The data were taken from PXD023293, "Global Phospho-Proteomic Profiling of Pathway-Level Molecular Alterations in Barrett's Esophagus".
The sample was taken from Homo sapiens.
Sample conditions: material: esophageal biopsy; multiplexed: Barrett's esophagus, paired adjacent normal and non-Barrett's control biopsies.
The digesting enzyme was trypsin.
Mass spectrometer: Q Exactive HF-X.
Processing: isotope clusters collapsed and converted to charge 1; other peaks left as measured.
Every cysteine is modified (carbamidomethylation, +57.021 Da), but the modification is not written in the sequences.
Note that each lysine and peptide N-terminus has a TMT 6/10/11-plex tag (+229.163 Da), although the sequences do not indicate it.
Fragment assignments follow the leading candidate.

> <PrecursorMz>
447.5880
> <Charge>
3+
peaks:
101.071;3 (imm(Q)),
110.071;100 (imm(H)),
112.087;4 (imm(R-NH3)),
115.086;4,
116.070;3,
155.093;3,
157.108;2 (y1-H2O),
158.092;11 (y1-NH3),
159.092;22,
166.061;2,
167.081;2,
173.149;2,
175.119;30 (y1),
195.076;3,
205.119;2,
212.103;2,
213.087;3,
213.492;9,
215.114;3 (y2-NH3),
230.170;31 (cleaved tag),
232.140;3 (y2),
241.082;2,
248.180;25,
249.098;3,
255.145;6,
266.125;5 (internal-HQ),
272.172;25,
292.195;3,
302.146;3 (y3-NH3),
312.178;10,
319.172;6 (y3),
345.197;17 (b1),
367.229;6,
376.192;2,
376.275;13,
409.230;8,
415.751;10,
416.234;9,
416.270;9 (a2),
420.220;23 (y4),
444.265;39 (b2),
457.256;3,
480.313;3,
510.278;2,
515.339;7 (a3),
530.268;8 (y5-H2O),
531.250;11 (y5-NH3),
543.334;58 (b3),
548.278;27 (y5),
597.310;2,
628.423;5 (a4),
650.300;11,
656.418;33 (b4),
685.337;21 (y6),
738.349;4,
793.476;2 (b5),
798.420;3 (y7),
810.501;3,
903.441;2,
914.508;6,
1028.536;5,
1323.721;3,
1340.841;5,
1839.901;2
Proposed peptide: DVVLHQTSGR
Probability correct: 0.99
Share of listed intensity explained: 67%